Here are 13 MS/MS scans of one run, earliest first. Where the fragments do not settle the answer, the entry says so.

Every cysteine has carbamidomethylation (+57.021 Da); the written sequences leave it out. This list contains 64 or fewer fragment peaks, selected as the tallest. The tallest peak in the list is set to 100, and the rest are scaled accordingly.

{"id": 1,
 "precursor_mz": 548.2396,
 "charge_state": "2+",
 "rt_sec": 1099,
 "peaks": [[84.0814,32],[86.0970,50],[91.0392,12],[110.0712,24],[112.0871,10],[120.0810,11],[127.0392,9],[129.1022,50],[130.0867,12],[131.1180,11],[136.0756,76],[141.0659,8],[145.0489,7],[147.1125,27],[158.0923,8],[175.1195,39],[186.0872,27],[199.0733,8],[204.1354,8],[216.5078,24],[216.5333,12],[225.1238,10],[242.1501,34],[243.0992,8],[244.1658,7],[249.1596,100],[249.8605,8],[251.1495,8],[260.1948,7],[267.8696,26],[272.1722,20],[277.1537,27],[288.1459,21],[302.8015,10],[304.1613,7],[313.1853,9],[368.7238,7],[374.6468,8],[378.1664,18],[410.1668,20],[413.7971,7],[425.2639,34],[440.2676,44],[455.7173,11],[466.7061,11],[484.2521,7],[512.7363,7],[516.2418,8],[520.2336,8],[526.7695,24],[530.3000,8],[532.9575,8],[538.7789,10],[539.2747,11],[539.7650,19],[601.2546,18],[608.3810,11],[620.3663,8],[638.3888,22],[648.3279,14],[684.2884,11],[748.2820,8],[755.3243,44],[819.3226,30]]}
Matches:
- YIAM(+15.99)CHER | 99%
PTMs: oxidation on M4 | Molecular formula: C45H70N14O14S2 | Precursor error: +0.8 ppm | Intensity explained: 43% | Cleavages seen: 6 of 7
Peaks accounted for: 175.1195 is y1 +R | 304.1613 is y2 +E | 601.2546 is y4 +CH | 748.2820 is y5 +M(+15.99) | 374.6468 is y5^2 | 819.3226 is y6 +A | 410.1668 is y6^2 | 466.7061 is y7^2 +I | 277.1537 is b2 +YI | 158.0923 is y1-NH3 | 684.2884 is y5-CH4SO | 755.3243 is y6-CH4SO | 378.1664 is y6-CH4SO^2 | 249.1596 is a2 | 516.2418 is precursor-CH4SO^2 | 86.0970 is imm(L/I) | 110.0712 is imm(H) | 112.0871 is imm(R-NH3) | 136.0756 is imm(Y)

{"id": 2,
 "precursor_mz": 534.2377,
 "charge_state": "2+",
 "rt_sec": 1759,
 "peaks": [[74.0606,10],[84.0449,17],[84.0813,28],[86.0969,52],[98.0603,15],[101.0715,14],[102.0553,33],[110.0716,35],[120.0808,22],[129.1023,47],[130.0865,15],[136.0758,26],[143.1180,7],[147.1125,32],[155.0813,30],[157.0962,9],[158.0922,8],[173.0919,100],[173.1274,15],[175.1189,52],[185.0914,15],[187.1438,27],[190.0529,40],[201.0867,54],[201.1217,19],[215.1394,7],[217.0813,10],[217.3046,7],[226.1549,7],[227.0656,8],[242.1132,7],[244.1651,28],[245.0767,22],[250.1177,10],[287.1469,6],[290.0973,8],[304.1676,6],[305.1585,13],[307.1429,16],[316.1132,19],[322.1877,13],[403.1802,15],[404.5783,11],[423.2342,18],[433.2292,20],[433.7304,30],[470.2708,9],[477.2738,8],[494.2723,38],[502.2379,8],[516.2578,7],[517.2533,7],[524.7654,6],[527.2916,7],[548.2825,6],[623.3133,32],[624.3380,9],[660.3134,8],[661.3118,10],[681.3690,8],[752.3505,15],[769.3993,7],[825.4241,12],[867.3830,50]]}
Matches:
- AEDEEATFR | 99%
PTMs: none | Molecular formula: C44H66N12O19 | Precursor error: +3.9 ppm | Intensity explained: 39% | Cleavages seen: 7 of 8
Peaks accounted for: 175.1189 is y1 +R | 322.1877 is y2 +F | 423.2342 is y3 +T | 494.2723 is y4 +A | 623.3133 is y5 +E | 752.3505 is y6 +E | 867.3830 is y7 +D | 201.0867 is b2 +AE | 316.1132 is b3 +D | 158.0922 is y1-NH3 | 305.1585 is y2-NH3 | 173.0919 is a2 | 74.0606 is imm(T) | 84.0449 is imm(E-H2O) | 102.0553 is imm(E) | 120.0808 is imm(F)

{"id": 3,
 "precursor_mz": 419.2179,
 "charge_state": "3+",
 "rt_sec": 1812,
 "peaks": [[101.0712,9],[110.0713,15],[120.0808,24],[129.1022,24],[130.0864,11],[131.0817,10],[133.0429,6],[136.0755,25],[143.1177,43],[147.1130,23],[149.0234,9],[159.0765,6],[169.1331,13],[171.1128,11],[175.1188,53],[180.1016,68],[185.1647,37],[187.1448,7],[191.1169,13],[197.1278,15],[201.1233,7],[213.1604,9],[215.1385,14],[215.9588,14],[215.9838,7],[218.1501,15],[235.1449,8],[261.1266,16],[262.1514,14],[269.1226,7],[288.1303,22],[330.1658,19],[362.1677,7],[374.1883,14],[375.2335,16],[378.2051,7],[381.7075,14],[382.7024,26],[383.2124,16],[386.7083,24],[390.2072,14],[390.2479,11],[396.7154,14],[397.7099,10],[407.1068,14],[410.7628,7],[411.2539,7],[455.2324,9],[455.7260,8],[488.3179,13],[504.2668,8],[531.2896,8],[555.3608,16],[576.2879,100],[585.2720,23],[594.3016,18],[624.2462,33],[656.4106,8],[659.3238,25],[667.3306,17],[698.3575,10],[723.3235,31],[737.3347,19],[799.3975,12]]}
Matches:
- ASGLQTLSDAHR | 90%
PTMs: none | Molecular formula: C51H86N18O19 | Precursor error: +0.2 ppm | Intensity explained: 15% | Cleavages seen: 6 of 11
Peaks accounted for: 175.1188 is y1 +R | 383.2124 is y3 +AH | 585.2720 is y5 +SD | 698.3575 is y6 +L | 799.3975 is y7 +T | 159.0765 is b2 +AS | 455.2324 is y8-H2O^2 | 455.7260 is y8-NH3^2 | 131.0817 is a2 | 101.0712 is imm(Q) | 110.0713 is imm(H)

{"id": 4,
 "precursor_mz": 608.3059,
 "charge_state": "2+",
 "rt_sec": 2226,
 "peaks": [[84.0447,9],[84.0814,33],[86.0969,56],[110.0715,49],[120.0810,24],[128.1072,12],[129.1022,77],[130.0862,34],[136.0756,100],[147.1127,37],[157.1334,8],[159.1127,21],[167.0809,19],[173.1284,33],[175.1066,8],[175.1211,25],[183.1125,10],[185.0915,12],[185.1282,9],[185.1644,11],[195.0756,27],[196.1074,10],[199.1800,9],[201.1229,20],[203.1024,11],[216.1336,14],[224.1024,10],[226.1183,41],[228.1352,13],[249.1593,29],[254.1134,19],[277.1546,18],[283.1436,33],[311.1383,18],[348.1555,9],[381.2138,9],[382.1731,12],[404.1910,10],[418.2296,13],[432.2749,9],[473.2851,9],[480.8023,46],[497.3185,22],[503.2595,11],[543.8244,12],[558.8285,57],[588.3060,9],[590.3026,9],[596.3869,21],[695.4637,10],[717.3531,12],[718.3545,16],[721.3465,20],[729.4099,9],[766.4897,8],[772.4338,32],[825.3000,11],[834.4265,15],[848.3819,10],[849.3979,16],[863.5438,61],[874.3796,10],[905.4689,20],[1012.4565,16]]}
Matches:
- YFALTDDSKR | 90%
PTMs: none | Molecular formula: C54H82N14O18 | Precursor error: +3.4 ppm | Intensity explained: 26% | Cleavages seen: 4 of 9
Peaks accounted for: 175.1211 is y1 +R | 721.3465 is y6 | 834.4265 is y7 +L | 905.4689 is y8 +A | 311.1383 is b2 +YF | 382.1731 is b3 +A | 283.1436 is a2 | 84.0814 is imm(K-NH3) | 86.0969 is imm(L/I) | 120.0810 is imm(F) | 136.0756 is imm(Y)

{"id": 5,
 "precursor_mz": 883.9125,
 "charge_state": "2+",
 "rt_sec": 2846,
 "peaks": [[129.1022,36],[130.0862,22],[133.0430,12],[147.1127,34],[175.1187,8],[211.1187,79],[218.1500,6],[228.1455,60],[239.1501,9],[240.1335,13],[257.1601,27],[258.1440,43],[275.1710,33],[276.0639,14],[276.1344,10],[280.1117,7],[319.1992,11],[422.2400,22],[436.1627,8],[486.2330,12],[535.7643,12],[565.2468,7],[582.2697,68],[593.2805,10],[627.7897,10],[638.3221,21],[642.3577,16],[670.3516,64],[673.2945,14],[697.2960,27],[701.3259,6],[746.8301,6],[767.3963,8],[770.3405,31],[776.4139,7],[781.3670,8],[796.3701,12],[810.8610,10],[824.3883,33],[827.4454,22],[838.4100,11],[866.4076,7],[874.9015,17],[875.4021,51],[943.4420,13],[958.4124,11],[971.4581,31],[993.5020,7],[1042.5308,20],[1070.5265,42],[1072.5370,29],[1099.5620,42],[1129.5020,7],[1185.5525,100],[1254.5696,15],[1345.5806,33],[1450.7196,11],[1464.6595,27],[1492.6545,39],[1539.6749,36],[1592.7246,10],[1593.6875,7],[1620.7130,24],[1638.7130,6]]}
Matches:
- ARPPSEGEFVDCFQK | 99%
PTMs: only the fixed ones | Molecular formula: C77H115N21O25S | Precursor error: +0.6 ppm | Intensity explained: 76% | Cleavages seen: 9 of 14
Peaks accounted for: 147.1127 is y1 +K | 275.1710 is y2 +Q | 422.2400 is y3 +F | 582.2697 is y4 +C | 697.2960 is y5 +D | 796.3701 is y6 +V | 943.4420 is y7 +F | 1129.5020 is y9 +GE | 565.2468 is y9^2 | 1539.6749 is y13 | 770.3405 is y13^2 | 228.1455 is b2 +AR | 638.3221 is b6 | 824.3883 is b8 +GE | 971.4581 is b9 +F | 486.2330 is b9^2 | 1070.5265 is b10 +V | 535.7643 is b10^2 | 1185.5525 is b11 +D | 593.2805 is b11^2 | 1345.5806 is b12 +C | 673.2945 is b12^2 | 1492.6545 is b13 +F | 746.8301 is b13^2 | 1620.7130 is b14 +Q | 810.8610 is b14^2 | 129.1022 is y1-H2O | 130.0862 is y1-NH3 | 257.1601 is y2-H2O | 258.1440 is y2-NH3 | 211.1187 is b2-NH3 | 1042.5308 is a10 | 1464.6595 is a13 | 1592.7246 is a14 | 874.9015 is precursor-H2O^2 | 875.4021 is precursor-NH3^2 | 276.0639 is int DC | 276.1344 is int FQ | 436.1627 is int CFQ | 133.0430 is imm(C(cam))

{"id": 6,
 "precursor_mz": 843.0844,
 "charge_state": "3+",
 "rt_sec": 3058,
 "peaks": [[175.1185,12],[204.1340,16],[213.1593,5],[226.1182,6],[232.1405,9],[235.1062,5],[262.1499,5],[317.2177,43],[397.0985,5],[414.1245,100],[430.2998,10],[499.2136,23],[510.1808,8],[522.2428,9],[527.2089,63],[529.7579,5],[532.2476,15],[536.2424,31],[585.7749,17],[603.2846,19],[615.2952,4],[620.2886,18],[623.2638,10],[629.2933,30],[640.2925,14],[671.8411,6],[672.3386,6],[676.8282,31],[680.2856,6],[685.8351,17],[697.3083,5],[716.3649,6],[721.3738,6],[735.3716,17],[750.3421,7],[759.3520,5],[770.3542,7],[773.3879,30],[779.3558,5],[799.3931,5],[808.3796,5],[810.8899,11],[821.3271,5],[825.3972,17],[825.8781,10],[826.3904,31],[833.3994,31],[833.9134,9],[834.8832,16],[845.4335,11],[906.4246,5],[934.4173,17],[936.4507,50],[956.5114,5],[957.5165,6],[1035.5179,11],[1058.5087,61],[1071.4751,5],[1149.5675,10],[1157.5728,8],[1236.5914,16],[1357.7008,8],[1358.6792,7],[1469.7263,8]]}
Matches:
- RENFCNIHVSLVPQPSSTGEQK | 90%
PTMs: only the fixed ones | Molecular formula: C107H171N33O36S | Precursor error: +1.1 ppm | Intensity explained: 32% | Cleavages seen: 8 of 21
Peaks accounted for: 833.3994 is y8 | 1058.5087 is y10 +PQ | 529.7579 is y10^2 | 1157.5728 is y11 +V | 1357.7008 is y13 +SL | 821.3271 is b6 | 934.4173 is b7 +I | 1071.4751 is b8 +H | 536.2424 is b8^2 | 585.7749 is b9^2 +V | 629.2933 is b10^2 +S | 685.8351 is b11^2 +L | 1469.7263 is b12 +V | 735.3716 is b12^2 | 845.4335 is y16-NH3^2 | 620.2886 is b10-H2O^2 | 676.8282 is b11-H2O^2 | 906.4246 is a7

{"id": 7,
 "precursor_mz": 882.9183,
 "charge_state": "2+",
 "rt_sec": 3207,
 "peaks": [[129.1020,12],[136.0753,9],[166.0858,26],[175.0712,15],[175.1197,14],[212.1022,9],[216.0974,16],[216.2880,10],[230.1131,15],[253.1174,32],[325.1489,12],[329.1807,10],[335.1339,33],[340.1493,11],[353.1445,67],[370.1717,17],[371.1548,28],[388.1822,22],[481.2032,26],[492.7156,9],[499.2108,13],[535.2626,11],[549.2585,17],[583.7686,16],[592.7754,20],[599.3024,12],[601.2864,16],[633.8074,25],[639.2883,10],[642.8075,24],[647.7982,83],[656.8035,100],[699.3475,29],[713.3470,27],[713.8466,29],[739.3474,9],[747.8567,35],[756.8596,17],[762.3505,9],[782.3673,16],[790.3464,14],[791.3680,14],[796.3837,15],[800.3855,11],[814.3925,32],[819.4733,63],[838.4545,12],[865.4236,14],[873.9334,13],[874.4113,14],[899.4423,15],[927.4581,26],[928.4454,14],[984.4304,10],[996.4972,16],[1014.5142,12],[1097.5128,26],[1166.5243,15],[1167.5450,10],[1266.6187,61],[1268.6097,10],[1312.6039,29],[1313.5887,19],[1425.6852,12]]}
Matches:
- (-17.03)-QGTTQPGHHGLSQISSF | 99%
PTMs: cyclisation to pyroglutamate on the N-terminus | Molecular formula: C76H113N23O26 | Precursor error: -0.4 ppm | Intensity explained: 64% | Cleavages seen: 10 of 16
Peaks accounted for: 166.0858 is y1 +F | 253.1174 is y2 +S | 340.1493 is y3 +S | 1266.6187 is y12 | 633.8074 is y12^2 | 371.1548 is b4 | 499.2108 is b5 +Q | 790.3464 is b8 +PGH | 984.4304 is b10 +HG | 492.7156 is b10^2 | 1097.5128 is b11 +L | 549.2585 is b11^2 | 592.7754 is b12^2 +S | 1312.6039 is b13 +Q | 656.8035 is b13^2 | 1425.6852 is b14 +I | 713.3470 is b14^2 | 756.8596 is b15^2 +S | 800.3855 is b16^2 +S | 353.1445 is b4-H2O | 481.2032 is b5-H2O | 1166.5243 is b12-H2O | 583.7686 is b12-H2O^2 | 647.7982 is b13-H2O^2 | 747.8567 is b15-H2O^2 | 791.3680 is b16-H2O^2 | 762.3505 is a8 | 874.4113 is precursor-NH3^2 | 175.0712 is int SS | 212.1022 is int TQ-H2O | 216.0974 is int SQ | 230.1131 is int TQ | 329.1807 is int LSQ | 388.1822 is int GTTQ | 599.3024 is int PGHHGL | 713.8466 is b14^2 isotope

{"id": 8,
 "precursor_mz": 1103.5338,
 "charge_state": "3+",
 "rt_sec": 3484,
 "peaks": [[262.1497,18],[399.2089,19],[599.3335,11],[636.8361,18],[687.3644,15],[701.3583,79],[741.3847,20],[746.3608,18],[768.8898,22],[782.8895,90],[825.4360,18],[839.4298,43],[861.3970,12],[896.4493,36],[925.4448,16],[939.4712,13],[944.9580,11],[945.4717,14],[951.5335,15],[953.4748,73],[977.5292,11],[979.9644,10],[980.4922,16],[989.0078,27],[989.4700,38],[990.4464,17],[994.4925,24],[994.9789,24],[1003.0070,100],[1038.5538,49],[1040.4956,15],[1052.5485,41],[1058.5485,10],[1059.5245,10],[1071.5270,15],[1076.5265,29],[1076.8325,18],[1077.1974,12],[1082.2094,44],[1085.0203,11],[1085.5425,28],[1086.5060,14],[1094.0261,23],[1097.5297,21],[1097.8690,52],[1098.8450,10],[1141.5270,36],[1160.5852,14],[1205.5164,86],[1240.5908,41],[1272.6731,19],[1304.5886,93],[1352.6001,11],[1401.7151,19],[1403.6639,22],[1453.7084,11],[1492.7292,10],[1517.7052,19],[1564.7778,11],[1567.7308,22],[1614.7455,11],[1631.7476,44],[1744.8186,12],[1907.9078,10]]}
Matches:
- GEGELVRPLSPHEYINNVVTDQDM(+15.99)SLHSR | 99%
PTMs: oxidation on M24 | Molecular formula: C140H222N42O49S | Precursor error: -2.9 ppm | Intensity explained: 74% | Cleavages seen: 18 of 28
Peaks accounted for: 262.1497 is y2 +SR | 399.2089 is y3 +H | 599.3335 is y5 +SL | 746.3608 is y6 +M(+15.99) | 861.3970 is y7 +D | 1205.5164 is y10 +TDQ | 1304.5886 is y11 +V | 1403.6639 is y12 +V | 1517.7052 is y13 +N | 1631.7476 is y14 +N | 1744.8186 is y15 +I | 1907.9078 is y16 +Y | 741.3847 is b7 | 951.5335 is b9 +PL | 1038.5538 is b10 +S | 1272.6731 is b12 +PH | 636.8361 is b12^2 | 1401.7151 is b13 +E | 701.3583 is b13^2 | 1564.7778 is b14 +Y | 782.8895 is b14^2 | 839.4298 is b15^2 +I | 896.4493 is b16^2 +N | 953.4748 is b17^2 +N | 1003.0070 is b18^2 +V | 1052.5485 is b19^2 +V | 1160.5852 is b21^2 +TD | 1567.7308 is b28^2 | 925.4448 is y8-CH4SO | 1141.5270 is y10-CH4SO | 1240.5908 is y11-CH4SO | 1453.7084 is y13-CH4SO | 1614.7455 is y14-NH3 | 944.9580 is b17-NH3^2 | 994.4925 is b18-NH3^2 | 1082.2094 is precursor-CH4SO^3 | 1097.5297 is precursor-H2O^3 | 1097.8690 is precursor-NH3^3

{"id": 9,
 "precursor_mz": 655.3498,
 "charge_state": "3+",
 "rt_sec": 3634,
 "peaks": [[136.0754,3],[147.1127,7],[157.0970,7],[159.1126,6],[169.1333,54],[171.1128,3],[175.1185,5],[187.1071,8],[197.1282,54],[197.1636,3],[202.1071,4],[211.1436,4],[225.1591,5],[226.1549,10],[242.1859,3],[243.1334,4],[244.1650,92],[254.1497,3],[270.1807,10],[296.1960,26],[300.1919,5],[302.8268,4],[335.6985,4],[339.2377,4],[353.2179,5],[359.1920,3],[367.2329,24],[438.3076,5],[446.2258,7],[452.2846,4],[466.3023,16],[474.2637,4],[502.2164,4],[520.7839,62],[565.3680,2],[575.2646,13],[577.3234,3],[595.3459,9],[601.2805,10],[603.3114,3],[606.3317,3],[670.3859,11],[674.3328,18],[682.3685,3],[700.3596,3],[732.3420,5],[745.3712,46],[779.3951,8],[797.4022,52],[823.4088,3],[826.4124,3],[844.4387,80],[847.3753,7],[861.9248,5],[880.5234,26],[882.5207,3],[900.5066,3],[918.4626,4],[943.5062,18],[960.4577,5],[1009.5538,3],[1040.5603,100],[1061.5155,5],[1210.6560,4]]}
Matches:
- KIASFLDKTLDEEALDR | 90%
PTMs: none | Molecular formula: C86H142N22O30 | Precursor error: +0.7 ppm | Intensity explained: 9% | Cleavages seen: 10 of 16
Peaks accounted for: 175.1185 is y1 +R | 474.2637 is y4 +ALD | 603.3114 is y5 +E | 732.3420 is y6 +E | 847.3753 is y7 +D | 960.4577 is y8 +L | 1061.5155 is y9 +T | 826.4124 is y14^2 | 861.9248 is y15^2 +A | 918.4626 is y16^2 +I | 242.1859 is b2 +KI | 700.3596 is y12-H2O^2 | 225.1591 is b2-NH3 | 296.1960 is b3-NH3

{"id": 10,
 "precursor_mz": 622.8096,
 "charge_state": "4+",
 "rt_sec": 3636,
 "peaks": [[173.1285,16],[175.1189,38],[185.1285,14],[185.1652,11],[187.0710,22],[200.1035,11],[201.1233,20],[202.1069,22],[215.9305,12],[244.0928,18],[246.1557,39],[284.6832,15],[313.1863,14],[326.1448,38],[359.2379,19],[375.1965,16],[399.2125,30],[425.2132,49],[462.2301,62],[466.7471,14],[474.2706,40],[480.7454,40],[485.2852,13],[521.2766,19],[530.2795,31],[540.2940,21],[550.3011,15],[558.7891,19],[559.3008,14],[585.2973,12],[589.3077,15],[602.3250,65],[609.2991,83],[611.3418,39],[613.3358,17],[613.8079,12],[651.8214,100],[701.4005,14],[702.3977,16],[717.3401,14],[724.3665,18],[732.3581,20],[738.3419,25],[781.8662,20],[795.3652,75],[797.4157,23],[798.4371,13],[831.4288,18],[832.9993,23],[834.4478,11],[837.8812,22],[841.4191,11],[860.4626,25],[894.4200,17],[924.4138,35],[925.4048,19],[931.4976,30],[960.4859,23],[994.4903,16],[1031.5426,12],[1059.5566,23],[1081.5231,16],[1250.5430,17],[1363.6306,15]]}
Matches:
- STHVPVGEDQVQHMELVQDLAR | 90%
PTMs: none | Molecular formula: C105H170N32O36S | Precursor error: -3.3 ppm | Intensity explained: 23% | Cleavages seen: 10 of 21
Peaks accounted for: 175.1189 is y1 +R | 246.1557 is y2 +A | 359.2379 is y3 +L | 474.2706 is y4 +D | 602.3250 is y5 +Q | 701.4005 is y6 +V | 841.4191 is y14^2 | 326.1448 is b3 +STH | 425.2132 is b4 +V | 837.8812 is b15^2 | 894.4200 is b16^2 +L | 585.2973 is y5-NH3
Apparently also in the isolation window: ALQASALAAWGGK/2 at m/z 622.34, with 185.1285 is b2 | 313.1863 is b3 | 589.3077 is y6 | 702.3977 is y7 | 860.4626 is y9 | 931.4976 is y10 | 1059.5566 is y11

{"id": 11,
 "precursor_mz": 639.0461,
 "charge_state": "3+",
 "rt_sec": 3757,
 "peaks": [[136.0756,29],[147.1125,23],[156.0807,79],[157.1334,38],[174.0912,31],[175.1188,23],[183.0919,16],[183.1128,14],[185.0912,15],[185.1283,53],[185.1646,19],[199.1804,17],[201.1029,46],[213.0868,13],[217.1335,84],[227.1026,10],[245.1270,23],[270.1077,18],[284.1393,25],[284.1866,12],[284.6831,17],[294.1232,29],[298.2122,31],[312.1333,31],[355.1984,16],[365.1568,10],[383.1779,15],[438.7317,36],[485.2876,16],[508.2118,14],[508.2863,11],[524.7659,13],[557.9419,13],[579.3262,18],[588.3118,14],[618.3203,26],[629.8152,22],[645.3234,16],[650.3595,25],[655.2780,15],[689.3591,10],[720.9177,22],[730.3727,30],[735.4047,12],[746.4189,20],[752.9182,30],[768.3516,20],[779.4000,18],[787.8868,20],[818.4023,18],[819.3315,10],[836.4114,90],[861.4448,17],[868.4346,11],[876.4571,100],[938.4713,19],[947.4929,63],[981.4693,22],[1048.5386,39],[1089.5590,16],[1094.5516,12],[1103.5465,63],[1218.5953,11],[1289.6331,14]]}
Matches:
- ALLLPGHHLVTVM(+15.99)LSGIK | 60%
Peaks accounted for: 147.1125 is y1 +K | 752.9182 is y14^2 | 185.1283 is b2 +AL | 298.2122 is b3 +L | 746.4189 is y7-NH3 | 720.9177 is y14-CH4SO^2 | 157.1334 is a2

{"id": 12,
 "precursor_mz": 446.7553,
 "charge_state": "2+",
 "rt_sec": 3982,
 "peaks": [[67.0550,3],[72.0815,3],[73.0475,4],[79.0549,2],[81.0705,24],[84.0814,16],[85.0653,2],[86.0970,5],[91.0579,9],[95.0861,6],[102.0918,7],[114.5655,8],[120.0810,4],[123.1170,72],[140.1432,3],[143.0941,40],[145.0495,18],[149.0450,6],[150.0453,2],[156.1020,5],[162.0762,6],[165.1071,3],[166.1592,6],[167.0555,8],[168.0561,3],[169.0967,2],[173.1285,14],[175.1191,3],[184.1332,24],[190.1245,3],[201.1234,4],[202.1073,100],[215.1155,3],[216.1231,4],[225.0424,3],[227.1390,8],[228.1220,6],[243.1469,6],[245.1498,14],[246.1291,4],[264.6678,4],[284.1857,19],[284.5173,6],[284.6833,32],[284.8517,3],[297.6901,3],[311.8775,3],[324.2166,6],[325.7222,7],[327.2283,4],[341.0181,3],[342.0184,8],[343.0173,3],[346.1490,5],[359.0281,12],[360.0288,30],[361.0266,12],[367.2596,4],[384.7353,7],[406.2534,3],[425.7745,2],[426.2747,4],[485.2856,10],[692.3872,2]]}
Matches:
- TVLWFAR | 70%
Peaks accounted for: 175.1191 is y1 +R | 692.3872 is y5 | 201.1234 is b2 +TV | 173.1285 is a2 | 72.0815 is imm(V) | 86.0970 is imm(L/I) | 120.0810 is imm(F)

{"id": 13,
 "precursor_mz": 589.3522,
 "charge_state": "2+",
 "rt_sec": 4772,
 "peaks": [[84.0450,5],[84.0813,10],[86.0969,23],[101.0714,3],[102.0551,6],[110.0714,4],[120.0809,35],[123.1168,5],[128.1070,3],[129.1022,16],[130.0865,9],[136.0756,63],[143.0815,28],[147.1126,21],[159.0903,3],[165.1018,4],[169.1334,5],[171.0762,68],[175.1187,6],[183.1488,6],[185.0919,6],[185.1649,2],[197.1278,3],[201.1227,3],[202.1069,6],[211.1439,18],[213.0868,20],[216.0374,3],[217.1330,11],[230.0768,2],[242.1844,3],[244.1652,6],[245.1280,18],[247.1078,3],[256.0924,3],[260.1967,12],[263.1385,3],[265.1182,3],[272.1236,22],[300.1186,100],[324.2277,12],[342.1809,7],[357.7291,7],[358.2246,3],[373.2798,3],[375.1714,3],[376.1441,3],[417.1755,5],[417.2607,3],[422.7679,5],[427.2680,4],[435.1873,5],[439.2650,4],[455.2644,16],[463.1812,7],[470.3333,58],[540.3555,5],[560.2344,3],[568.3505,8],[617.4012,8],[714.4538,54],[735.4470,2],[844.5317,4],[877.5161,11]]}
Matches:
- LGYPFVIIAGK | 45%
Peaks accounted for: 147.1126 is y1 +K | 844.5317 is y8 | 422.7679 is y8^2 | 129.1022 is y1-H2O | 130.0865 is y1-NH3 | 84.0813 is imm(K-NH3) | 86.0969 is imm(L/I) | 120.0809 is imm(F) | 136.0756 is imm(Y)

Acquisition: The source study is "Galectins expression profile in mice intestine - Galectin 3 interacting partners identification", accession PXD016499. Organism(s): Mus musculus. Jejunum enterocyte lysates (Triton X-100/NP40); lactose-agarose pull-down with on-bead trypsin/LysC digestion, or Gal3-His Ni-NTA pull-down, SDS-PAGE band, in-gel digestion, StageTip desalting; nanoLC-MS/MS on Q Exactive HF-X or Orbitrap Fusion. Sample conditions: strain: C57BL/6; material: jejunum enterocytes. Protease for the digest: trypsin. The peptide ions were fragmented by HCD.